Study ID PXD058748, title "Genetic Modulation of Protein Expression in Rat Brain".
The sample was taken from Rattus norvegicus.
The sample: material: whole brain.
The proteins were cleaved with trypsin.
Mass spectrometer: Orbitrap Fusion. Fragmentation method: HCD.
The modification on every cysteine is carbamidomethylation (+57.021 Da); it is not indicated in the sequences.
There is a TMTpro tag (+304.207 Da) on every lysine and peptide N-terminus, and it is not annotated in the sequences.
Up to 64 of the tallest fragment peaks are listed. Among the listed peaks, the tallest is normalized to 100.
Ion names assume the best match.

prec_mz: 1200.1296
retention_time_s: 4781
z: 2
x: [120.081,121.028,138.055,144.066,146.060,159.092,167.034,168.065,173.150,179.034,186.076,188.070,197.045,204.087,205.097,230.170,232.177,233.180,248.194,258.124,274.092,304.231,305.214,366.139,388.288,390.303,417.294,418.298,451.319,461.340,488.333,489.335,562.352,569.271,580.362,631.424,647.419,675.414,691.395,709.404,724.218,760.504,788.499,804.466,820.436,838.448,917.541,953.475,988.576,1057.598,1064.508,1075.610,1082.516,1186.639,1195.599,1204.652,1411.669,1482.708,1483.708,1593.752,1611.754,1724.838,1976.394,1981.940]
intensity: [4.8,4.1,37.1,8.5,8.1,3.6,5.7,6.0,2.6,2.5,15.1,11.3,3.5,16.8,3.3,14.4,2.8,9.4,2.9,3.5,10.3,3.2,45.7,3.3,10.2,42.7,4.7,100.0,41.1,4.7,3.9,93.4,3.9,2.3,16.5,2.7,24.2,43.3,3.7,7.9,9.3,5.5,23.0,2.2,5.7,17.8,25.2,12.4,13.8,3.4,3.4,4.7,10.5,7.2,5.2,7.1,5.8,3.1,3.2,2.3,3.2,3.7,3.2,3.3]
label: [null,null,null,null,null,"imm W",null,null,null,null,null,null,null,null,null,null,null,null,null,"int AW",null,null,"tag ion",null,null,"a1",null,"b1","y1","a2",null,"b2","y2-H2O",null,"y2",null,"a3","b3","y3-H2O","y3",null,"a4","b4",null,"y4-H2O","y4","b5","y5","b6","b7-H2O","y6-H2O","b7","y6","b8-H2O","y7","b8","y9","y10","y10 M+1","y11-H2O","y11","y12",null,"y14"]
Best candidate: LAWLEASEIEDEEEK
Match confidence: 0.99
Formula: C94[13C]14H169N19[15N]4O37
Theoretical neutral mass: 2398.2401 Da
Error: +1.9 ppm
Backbone bonds with an ion: 14 of 14
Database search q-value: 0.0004
Residues whose order the peaks leave open: none